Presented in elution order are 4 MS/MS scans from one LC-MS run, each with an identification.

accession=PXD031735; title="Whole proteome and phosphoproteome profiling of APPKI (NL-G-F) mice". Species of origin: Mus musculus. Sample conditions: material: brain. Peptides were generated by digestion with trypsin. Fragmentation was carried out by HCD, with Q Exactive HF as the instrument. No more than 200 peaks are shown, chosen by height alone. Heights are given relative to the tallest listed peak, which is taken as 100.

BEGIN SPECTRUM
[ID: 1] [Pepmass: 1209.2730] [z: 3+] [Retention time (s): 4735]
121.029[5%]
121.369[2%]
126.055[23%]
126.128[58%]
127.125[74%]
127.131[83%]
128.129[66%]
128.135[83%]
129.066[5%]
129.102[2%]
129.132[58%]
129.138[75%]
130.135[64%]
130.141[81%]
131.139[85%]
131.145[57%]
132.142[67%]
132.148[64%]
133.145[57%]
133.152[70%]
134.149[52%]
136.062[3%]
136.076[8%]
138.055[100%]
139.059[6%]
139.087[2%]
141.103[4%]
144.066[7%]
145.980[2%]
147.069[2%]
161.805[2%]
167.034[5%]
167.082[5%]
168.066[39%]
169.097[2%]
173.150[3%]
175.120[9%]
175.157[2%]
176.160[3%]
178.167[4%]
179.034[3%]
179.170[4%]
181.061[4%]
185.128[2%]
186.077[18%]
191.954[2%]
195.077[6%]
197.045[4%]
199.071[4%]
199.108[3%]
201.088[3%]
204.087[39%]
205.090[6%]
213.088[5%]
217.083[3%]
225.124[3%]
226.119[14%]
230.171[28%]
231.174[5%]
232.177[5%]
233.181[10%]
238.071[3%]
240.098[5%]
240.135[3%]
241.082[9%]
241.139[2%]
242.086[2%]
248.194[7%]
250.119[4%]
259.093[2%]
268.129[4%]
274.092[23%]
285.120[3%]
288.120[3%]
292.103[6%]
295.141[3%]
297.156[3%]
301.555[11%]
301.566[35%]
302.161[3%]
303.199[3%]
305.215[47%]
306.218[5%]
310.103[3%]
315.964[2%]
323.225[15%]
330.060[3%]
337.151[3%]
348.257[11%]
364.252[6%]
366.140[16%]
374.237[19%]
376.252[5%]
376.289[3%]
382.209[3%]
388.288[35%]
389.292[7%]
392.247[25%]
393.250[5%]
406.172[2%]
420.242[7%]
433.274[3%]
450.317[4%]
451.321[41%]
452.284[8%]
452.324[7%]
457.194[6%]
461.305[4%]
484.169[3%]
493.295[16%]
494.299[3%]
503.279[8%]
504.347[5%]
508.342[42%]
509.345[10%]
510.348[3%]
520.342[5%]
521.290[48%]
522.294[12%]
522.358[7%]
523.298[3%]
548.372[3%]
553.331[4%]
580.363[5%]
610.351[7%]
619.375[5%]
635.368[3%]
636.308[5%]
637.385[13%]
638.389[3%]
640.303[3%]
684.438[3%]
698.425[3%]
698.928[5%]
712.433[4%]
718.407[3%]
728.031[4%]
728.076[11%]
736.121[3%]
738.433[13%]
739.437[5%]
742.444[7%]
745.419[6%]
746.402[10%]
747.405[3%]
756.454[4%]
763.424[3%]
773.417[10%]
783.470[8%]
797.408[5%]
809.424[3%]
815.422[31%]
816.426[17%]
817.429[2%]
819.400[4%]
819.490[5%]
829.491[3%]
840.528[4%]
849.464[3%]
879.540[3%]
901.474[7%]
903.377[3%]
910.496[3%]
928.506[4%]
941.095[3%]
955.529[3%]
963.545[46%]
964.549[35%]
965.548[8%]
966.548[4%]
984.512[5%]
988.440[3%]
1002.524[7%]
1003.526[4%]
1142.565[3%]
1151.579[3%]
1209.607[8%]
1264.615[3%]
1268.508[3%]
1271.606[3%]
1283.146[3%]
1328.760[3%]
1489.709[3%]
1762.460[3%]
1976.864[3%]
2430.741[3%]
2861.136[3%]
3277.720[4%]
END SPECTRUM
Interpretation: [TMTpro]-SEPQS[Phospho]PTEELSEAENESK[TMTpro]PQTEGK[TMTpro] isolated at M+2
How sure: high, 85%
Runners-up: other (very low, 15%)
Fragment annotation: tag reporter = 126.128, tag reporter = 127.125, tag reporter = 127.131, tag reporter = 128.129, tag reporter = 128.135, tag reporter = 129.132, tag reporter = 129.138, tag reporter = 130.135, tag reporter = 130.141, tag reporter = 131.139, tag reporter = 131.145, tag reporter = 132.142, tag reporter = 132.148, tag reporter = 133.145, tag reporter = 133.152, tag reporter = 134.149, int SEA = 288.120, tag ion = 305.215, tag ion M+1 = 306.218, a1 = 364.252, b1 = 392.247, b1 M+1 = 393.250, y1 = 451.321, y1 M+1 = 452.324, int PTEE = 457.194, a2 = 493.295, a2 M+1 = 494.299, b2-H2O = 503.279, y2 = 508.342, y2 M+1 = 509.345, y2 M+2 = 510.348, b2 = 521.290, b2 M+1 = 522.294, b2 M+2 = 523.298, y3-H2O = 619.375, y3 = 637.385, y3 M+1 = 638.389, y7(2+) = 698.425, y7(2+) M+1 = 698.928, a4 = 718.407, y4 = 738.433, y4 M+1 = 739.437, b4 = 746.402, b4 M+1 = 747.405, int NESK[TMTpro] = 763.424, b5-H3PO4 = 815.422, b5-H3PO4 M+1 = 816.426, b5-H3PO4 M+2 = 817.429, y5-NH3 = 849.464, y6 = 963.545, y6 M+1 = 964.549, y6 M+2 = 965.548, y6 M+3 = 966.548, b8-H3PO4 = 1142.565, b9-H3PO4 = 1271.606

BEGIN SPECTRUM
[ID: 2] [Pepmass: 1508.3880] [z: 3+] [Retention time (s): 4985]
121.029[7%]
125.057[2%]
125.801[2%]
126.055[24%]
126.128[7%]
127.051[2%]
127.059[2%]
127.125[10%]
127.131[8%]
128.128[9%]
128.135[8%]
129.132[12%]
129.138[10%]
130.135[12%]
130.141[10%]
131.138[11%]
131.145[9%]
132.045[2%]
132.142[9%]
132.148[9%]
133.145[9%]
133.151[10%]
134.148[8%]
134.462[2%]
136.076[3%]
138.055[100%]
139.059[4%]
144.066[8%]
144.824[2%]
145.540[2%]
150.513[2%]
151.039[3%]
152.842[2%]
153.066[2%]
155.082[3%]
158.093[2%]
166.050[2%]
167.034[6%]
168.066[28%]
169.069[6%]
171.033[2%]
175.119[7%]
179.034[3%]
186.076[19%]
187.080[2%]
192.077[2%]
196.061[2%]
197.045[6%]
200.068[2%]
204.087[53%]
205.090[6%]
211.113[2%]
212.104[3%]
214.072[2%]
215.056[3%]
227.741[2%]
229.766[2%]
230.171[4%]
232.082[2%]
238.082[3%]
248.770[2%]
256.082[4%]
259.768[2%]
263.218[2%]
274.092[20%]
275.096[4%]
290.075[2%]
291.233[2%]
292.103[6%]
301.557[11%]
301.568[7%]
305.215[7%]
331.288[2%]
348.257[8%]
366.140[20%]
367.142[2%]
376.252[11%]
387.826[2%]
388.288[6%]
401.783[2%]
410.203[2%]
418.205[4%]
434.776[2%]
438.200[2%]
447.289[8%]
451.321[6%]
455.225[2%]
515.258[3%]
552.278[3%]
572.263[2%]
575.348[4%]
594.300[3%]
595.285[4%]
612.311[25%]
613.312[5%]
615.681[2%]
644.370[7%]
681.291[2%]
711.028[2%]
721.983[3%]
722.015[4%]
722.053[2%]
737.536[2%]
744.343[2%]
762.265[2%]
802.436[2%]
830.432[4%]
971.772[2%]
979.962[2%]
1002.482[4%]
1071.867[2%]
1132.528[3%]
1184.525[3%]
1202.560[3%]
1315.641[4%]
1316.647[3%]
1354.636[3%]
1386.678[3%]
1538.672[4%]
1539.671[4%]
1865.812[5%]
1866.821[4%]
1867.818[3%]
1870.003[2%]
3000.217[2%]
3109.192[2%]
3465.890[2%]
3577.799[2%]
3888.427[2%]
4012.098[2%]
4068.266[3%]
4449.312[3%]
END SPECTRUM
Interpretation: [TMTpro]-AAQS[Phospho]GEGDEALAPTQTLAEK[TMTpro]PTEGPEAGGAEEEPPGGER isolated at M+1
How sure: high, 90%
Fragment annotation: tag reporter = 126.128, tag reporter = 127.125, tag reporter = 127.131, tag reporter = 128.128, tag reporter = 128.135, tag reporter = 129.132, tag reporter = 129.138, tag reporter = 130.135, tag reporter = 130.141, tag reporter = 131.138, tag reporter = 131.145, tag reporter = 132.142, tag reporter = 132.148, tag reporter = 133.145, tag reporter = 133.151, tag reporter = 134.148, y1-NH3 = 158.093, y1 = 175.119, int PGG = 212.104, tag ion = 305.215, a1 = 348.257, b1 = 376.252, y4 = 418.205, int PPGGE = 438.200, b2 = 447.289, y5 = 515.258, b3 = 575.348, y6-H2O = 594.300, y6-NH3 = 595.285, y6 = 612.311, y6 M+1 = 613.312, b4-H3PO4 = 644.370, b6-H3PO4 = 830.432, b8-H3PO4 = 1002.482, y12 = 1184.525, b10-H3PO4 = 1202.560, b11-H3PO4 = 1315.641, b11-H3PO4 M+1 = 1316.647, b12-H3PO4 = 1386.678, y16 = 1538.672, y16 M+1 = 1539.671, y19 = 1865.812, y19 M+1 = 1866.821, y19 M+2 = 1867.818

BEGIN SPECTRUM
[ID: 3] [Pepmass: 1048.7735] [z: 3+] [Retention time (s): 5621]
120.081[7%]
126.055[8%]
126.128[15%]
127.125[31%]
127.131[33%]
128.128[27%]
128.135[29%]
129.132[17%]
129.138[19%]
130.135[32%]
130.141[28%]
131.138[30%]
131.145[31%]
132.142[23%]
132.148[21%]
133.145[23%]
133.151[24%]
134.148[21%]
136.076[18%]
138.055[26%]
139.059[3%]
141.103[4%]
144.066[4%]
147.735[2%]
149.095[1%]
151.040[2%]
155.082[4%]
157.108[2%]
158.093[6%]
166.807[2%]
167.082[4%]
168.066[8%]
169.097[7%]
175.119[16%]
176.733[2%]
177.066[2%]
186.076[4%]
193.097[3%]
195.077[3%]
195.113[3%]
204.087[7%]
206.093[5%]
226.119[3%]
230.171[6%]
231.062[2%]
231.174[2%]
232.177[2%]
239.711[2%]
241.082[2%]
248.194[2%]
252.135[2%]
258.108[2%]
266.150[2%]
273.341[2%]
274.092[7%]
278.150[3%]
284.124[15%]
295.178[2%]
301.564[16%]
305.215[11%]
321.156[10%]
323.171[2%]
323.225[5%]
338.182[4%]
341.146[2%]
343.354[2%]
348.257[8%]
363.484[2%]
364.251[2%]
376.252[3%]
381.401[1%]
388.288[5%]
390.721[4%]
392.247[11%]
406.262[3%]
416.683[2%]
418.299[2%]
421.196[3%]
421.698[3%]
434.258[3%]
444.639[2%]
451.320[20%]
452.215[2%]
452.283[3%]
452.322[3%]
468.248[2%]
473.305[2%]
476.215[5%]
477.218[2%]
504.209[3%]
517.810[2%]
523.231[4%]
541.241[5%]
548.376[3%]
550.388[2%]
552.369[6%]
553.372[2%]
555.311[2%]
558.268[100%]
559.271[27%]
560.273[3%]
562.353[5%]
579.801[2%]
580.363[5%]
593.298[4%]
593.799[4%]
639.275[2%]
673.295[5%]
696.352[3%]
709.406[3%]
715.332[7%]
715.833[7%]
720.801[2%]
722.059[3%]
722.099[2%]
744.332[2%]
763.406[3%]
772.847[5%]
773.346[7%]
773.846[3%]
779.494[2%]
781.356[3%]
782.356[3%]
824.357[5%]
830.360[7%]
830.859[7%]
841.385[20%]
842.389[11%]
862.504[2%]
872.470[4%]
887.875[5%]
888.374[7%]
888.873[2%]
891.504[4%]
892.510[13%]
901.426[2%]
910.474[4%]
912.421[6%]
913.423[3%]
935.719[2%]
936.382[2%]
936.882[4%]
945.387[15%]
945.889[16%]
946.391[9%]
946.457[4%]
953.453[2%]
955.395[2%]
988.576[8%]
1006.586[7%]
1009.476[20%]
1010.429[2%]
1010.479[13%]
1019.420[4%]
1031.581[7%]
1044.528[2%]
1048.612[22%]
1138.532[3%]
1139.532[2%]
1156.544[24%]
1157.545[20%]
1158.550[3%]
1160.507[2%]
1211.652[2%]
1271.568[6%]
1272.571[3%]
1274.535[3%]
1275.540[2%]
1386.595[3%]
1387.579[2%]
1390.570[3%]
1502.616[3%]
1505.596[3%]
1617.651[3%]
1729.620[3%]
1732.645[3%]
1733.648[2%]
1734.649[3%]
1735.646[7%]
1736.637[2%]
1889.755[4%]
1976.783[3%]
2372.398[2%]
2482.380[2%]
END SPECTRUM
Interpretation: [TMTpro]-SYS[Phospho]RFEEEDDDDDFPAPADGYYR isolated at M+1
How sure: high, 90%
Fragment annotation: Imm-F = 120.081, tag reporter = 126.128, tag reporter = 127.125, tag reporter = 127.131, tag reporter = 128.128, tag reporter = 128.135, tag reporter = 129.132, tag reporter = 129.138, tag reporter = 130.135, tag reporter = 130.141, tag reporter = 131.138, tag reporter = 131.145, tag reporter = 132.142, tag reporter = 132.148, tag reporter = 133.145, tag reporter = 133.151, tag reporter = 134.148, Imm-Y = 136.076, int PA-CO = 141.103, y1-H2O = 157.108, y1-NH3 = 158.093, int PA = 169.097, y1 = 175.119, int DD = 231.062, int PAP = 266.150, int PAD = 284.124, tag ion = 305.215, y2-NH3 = 321.156, y2 = 338.182, int PADG = 341.146, a1 = 364.251, b4-H3PO4(2+) = 390.721, b1 = 392.247, y7(2+) = 421.196, y7(2+) M+1 = 421.698, int PAPAD = 452.215, int PADGY = 504.209, y4-NH3 = 541.241, b2 = 555.311, y4 = 558.268, y4 M+1 = 559.271, y4 M+2 = 560.273, b7-H3PO4(2+) = 593.298, b7-H3PO4(2+) M+1 = 593.799, y5 = 673.295, b9-H3PO4(2+) = 715.332, b9-H3PO4(2+) M+1 = 715.833, y6 = 744.332, b10-H3PO4(2+) = 772.847, b10-H3PO4(2+) M+1 = 773.346, b10-H3PO4(2+) M+2 = 773.846, y7-NH3 = 824.357, b11-H3PO4(2+) = 830.360, b11-H3PO4(2+) M+1 = 830.859, y7 = 841.385, y7 M+1 = 842.389, b12-H3PO4(2+) = 887.875, b12-H3PO4(2+) M+1 = 888.374, b12-H3PO4(2+) M+2 = 888.873, y8 = 912.421, y8 M+1 = 913.423, b13-H3PO4(2+) = 945.387, b13-H3PO4(2+) M+1 = 945.889, b13-H3PO4(2+) M+2 = 946.391, y9 = 1009.476, y9 M+1 = 1010.479, y10-H2O = 1138.532, y10-H2O M+1 = 1139.532, y10 = 1156.544, y10 M+1 = 1157.545, y10 M+2 = 1158.550, y11 = 1271.568, y11 M+1 = 1272.571, y12 = 1386.595, b13-H3PO4 = 1889.755

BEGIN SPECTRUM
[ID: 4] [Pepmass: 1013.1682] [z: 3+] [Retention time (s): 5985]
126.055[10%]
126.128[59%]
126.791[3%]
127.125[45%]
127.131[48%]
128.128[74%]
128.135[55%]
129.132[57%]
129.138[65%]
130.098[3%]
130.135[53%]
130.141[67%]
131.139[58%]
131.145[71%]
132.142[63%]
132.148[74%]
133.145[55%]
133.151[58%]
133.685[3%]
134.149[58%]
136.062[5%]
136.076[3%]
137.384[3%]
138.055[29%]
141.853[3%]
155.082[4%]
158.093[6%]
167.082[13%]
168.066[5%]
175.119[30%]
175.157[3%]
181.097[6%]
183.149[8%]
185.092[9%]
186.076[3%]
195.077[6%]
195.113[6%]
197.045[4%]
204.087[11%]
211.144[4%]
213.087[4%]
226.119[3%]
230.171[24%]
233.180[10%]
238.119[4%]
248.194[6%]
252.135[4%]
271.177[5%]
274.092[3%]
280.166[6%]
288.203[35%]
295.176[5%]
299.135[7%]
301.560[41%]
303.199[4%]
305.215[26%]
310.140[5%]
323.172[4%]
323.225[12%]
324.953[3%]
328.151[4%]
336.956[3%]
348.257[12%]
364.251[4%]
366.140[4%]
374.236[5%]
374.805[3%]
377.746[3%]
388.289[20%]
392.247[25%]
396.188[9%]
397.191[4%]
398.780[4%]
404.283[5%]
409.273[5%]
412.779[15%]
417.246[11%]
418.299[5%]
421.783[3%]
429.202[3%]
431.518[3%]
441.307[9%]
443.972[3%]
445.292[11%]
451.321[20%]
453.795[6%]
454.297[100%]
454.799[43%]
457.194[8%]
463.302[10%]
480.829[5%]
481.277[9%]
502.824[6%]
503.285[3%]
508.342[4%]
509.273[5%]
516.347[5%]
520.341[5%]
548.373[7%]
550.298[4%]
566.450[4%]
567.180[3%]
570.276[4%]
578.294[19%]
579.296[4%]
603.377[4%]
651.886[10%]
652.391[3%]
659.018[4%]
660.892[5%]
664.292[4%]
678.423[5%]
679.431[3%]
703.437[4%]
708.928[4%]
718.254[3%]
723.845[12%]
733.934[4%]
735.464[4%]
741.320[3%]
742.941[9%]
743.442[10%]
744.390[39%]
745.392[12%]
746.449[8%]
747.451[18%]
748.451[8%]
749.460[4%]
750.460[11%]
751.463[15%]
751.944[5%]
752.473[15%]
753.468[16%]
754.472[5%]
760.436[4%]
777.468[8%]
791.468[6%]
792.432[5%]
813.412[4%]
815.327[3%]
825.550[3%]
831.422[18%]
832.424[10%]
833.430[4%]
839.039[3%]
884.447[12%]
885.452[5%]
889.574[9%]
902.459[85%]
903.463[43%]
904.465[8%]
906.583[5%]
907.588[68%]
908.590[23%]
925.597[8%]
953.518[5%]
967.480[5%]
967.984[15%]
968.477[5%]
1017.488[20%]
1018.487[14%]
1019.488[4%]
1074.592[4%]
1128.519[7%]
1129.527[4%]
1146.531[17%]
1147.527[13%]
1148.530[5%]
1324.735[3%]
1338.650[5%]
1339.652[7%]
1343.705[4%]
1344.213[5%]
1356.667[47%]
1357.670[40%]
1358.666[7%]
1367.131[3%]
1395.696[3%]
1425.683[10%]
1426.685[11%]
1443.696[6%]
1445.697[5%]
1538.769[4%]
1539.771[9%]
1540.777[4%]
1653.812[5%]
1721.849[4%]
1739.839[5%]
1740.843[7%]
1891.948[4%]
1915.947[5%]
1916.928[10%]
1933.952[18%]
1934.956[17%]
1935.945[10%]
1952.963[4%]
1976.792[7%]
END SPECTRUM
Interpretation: [TMTpro]-SK[TMTpro]T[Phospho]PPSNLS[Phospho]PIEDASPTEELR isolated at M+1
How sure: high, 85%
Runners-up: [TMTpro]-SK[TMTpro]T[Phospho]PPS[Phospho]NLSPIEDASPTEELR isolated at M+1 (very low, 10%)
These differ only in where the modification sits.
Fragment annotation for the leading candidate: tag reporter = 126.128, tag reporter = 127.125, tag reporter = 127.131, tag reporter = 128.128, tag reporter = 128.135, tag reporter = 129.132, tag reporter = 129.138, tag reporter = 130.135, tag reporter = 130.141, tag reporter = 131.139, tag reporter = 131.145, tag reporter = 132.142, tag reporter = 132.148, tag reporter = 133.145, tag reporter = 133.151, tag reporter = 134.149, y1-NH3 = 158.093, int PS-H2O = 167.082, y1 = 175.119, int PI-CO = 183.149, int PS = 185.092, int PP = 195.113, int PI = 211.144, y2-NH3 = 271.177, y2 = 288.203, int PSN = 299.135, tag ion = 305.215, int PTE-H2O = 310.140, int PTE = 328.151, a1 = 364.251, b1 = 392.247, int PPSN = 396.188, int PPSN M+1 = 397.191, b2(2+) = 412.779, y3 = 417.246, int IEDA = 429.202, b3-H3PO4(2+) = 454.297, b3-H3PO4(2+) M+1 = 454.799, int PTEE = 457.194, b4-H3PO4(2+) = 502.824, b3(2+) = 503.285, int PPSNL = 509.273, int PTEEL = 570.276, b7-H3PO4(2+) = 651.886, b7-H3PO4(2+) M+1 = 652.391, y6 = 744.390, y6 M+1 = 745.392, y7-H2O = 813.412, y7 = 831.422, y7 M+1 = 832.424, y7 M+2 = 833.430, y8-H2O = 884.447, y8-H2O M+1 = 885.452, y8 = 902.459, y8 M+1 = 903.463, y8 M+2 = 904.465, b3-H3PO4 = 907.588, b3-H3PO4 M+1 = 908.590, y18-H3PO4(2+) = 967.480, y18-H3PO4(2+) M+1 = 967.984, y18-H3PO4(2+) M+2 = 968.477, y9 = 1017.488, y9 M+1 = 1018.487, y9 M+2 = 1019.488, y10-H2O = 1128.519, y10-H2O M+1 = 1129.527, y10 = 1146.531, y10 M+1 = 1147.527, y10 M+2 = 1148.530, y12-H2O = 1338.650, y12-NH3 = 1339.652, y12 = 1356.667, y12 M+1 = 1357.670, y12 M+2 = 1358.666, y13-H3PO4 = 1425.683, y13-H3PO4 M+1 = 1426.685, y14-H3PO4 = 1538.769, y14-H3PO4 M+1 = 1539.771, y14-H3PO4 M+2 = 1540.777, y16-H3PO4 = 1739.839, y16-H3PO4 M+1 = 1740.843, y18-H3PO4 = 1933.952, y18-H3PO4 M+1 = 1934.956, y18-H3PO4 M+2 = 1935.945